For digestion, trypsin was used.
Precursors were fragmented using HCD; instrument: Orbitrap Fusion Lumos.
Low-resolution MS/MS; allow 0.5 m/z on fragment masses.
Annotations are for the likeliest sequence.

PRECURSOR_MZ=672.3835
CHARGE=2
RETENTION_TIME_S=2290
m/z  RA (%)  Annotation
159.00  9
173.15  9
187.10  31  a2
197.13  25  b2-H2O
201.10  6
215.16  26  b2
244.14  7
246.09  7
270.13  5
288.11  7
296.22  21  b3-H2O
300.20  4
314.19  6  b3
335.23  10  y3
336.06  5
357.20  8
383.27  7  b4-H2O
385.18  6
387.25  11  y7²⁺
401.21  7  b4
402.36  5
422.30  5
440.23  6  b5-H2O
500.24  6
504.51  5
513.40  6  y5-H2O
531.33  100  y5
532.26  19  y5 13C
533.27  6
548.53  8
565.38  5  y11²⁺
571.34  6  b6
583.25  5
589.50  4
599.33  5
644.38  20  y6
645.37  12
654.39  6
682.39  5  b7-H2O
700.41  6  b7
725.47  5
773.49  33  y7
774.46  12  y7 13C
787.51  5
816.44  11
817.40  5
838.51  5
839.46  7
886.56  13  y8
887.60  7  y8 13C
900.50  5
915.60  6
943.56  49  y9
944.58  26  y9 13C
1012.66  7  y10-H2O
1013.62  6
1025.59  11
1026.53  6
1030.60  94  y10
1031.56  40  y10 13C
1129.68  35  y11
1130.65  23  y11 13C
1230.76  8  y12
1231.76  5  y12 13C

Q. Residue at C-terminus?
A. Lysine, K.

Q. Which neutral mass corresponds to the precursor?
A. It comes to 1342.752 Da, via (m/z − 1.00728) × 2.

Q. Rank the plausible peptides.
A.
#1 LTVSGLEIPVGMK (99%)

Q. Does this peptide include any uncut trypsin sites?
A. Missed sites: 0.

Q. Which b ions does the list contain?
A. b2, b3, b4, b6 and b7.

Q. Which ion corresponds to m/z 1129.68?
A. The ion at m/z 1129.68 is y11, corresponding to the last 11 residues (VSGLEIPVGMK), charge 1+.

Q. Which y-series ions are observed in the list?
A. y3, y5, y6, y7, y8, y9, y10, y11 and y12.